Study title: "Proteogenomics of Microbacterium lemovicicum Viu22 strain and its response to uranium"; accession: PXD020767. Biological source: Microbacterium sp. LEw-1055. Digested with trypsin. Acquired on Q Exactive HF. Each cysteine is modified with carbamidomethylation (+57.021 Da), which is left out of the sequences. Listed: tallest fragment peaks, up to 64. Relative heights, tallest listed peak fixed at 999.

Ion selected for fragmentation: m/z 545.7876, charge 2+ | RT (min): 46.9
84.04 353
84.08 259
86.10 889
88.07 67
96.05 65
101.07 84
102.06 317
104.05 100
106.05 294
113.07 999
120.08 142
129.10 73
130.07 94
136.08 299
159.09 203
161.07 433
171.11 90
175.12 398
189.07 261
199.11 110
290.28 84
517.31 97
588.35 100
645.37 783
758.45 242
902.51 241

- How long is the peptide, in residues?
  11 residues.

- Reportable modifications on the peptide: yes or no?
  No, there is none to report.

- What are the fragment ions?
  m/z 175.12: y1 +R
m/z 517.31: y4 +LQT
m/z 588.35: y5 +A
m/z 645.37: y6 +G
m/z 758.45: y7 +L
m/z 902.51: y9 +GS
m/z 189.07: b2 +GM
m/z 161.07: a2
m/z 171.11: internal-LG
m/z 84.04: imm Q-17
m/z 86.10: imm L/I
m/z 101.07: imm Q
m/z 104.05: imm M

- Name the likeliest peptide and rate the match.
  GMGSLGALQTR
Est. probability: 99%